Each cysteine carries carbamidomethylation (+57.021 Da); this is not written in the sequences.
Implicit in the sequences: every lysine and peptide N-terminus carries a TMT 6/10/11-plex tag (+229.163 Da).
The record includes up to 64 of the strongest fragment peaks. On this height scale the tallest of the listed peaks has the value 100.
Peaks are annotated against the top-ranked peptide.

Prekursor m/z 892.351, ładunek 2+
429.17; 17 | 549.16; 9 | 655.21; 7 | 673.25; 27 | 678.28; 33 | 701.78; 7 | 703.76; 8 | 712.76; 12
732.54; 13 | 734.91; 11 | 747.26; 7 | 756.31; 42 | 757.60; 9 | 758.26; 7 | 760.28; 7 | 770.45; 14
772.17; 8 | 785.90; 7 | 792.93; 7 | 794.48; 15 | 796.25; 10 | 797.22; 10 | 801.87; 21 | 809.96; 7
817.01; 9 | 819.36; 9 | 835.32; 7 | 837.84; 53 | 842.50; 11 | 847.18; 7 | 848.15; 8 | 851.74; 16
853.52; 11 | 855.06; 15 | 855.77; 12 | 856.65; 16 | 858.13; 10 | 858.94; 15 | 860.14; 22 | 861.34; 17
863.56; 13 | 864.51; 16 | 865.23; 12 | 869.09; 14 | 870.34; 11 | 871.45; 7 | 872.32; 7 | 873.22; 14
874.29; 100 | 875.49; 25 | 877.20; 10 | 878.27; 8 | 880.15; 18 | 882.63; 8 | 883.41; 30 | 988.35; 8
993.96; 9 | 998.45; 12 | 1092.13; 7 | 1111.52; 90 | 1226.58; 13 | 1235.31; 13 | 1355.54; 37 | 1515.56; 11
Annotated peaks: 429.17 [y3 +CSY]; 673.25 [y5 +DE]; 988.35 [y8 +SDI]; 1235.31 [y10 +SC]; 549.16 [b3 +DGF]; 796.25 [b5 +SC]; 998.45 [b7 +SD]; 1111.52 [b8 +I]; 1226.58 [b9 +D]; 1355.54 [b10 +E]; 1515.56 [b11 +C]; 655.21 [y5-H2O]
Suggested sequence: DGFSCSDIDECSY - 99%
Modifications: only the fixed ones
Elemental formula: C70[13C]4H107N16[15N]O30S2
Theoretical neutral mass: 1782.6916 Da
Backbone bonds with an ion: 7 of 12
Source protein: EGF-containing fibulin-like extracellular matrix protein 2 (Efemp2, F7FBE9)
Location: 237-249
Observed mass: 1782.687 Da
Peptide ends: one end was not made by the enzyme

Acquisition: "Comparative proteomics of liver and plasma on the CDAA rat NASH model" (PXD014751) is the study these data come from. Sample organism: Rattus norvegicus. Sample details: strain: Han Wistar (RjHan:WI); time: 12 weeks on diet; diet: CDAA and CSAA animals mixed in one TMT plex. The proteins had been digested by trypsin. Mass spectrometer Orbitrap Fusion Lumos, fragmentation CID. Expect fragment mass errors of up to 0.5 m/z.